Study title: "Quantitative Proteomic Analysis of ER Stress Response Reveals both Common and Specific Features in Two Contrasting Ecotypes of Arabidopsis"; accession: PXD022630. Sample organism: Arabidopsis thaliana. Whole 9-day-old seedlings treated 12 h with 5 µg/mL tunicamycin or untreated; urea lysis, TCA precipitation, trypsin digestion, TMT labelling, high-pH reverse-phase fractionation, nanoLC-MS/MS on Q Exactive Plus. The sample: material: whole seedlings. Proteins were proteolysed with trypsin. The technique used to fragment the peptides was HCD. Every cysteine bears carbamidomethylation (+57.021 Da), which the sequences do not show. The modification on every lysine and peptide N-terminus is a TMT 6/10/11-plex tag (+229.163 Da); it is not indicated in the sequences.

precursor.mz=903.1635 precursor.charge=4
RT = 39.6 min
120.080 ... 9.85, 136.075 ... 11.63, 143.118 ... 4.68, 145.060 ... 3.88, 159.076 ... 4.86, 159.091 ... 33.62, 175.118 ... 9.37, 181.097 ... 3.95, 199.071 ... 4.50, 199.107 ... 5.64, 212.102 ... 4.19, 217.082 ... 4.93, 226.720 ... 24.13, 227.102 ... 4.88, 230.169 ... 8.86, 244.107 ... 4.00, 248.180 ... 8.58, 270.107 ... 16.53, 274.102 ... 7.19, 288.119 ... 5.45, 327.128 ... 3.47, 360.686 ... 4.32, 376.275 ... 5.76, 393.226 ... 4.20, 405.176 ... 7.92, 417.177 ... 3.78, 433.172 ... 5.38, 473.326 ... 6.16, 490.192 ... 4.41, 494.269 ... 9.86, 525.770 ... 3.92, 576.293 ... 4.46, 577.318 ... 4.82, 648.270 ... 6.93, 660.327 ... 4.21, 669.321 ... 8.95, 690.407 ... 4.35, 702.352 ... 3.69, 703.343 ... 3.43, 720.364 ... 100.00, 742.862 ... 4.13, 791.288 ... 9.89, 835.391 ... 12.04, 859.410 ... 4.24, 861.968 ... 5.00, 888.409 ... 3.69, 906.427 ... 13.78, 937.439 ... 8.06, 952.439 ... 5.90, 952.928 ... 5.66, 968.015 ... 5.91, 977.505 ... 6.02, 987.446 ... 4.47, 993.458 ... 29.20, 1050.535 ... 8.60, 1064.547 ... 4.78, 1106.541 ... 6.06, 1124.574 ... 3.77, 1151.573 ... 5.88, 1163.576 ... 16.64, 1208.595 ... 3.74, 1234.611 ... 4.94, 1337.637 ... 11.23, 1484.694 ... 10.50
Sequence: SGESPSYLTGEFPGDYGWDTAGLSADPETFAR (prob. 99%)
Modified residues: only the fixed ones
Theoretical neutral mass: 3608.6422 Da
Backbone bonds with an ion: 15 of 31
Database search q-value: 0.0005
Order taken from the database: S1-Y7, P13-T20, A21-G22, P27-E28, F30-A31
Annotated peaks: 175.118 y1 | 393.226 y3 | 494.269 y4 | 720.364 y6 | 360.686 y6 2+ | 835.391 y7 | 906.427 y8 | 993.458 y9 | 1106.541 y10 | 1234.611 y12 | 937.439 b7 | 1050.535 b8 | 1151.573 b9 | 1208.595 b10 | 1337.637 b11 | 1484.694 b12 | 702.352 y6-H2O | 703.343 y6-NH3 | 888.409 y8-H2O | 159.076 internal TG | 199.071 internal ES-H2O | 199.107 internal PE-CO | 217.082 internal ES | 227.102 internal PE | 244.107 internal GW | 270.107 internal PGD | 274.102 internal GES | 288.119 internal TGE | 417.177 internal FPGD | 433.172 internal PGDY | 490.192 internal PGDYG | 120.080 Imm-F | 136.075 Imm-Y | 159.091 Imm-W | 230.169 intact tag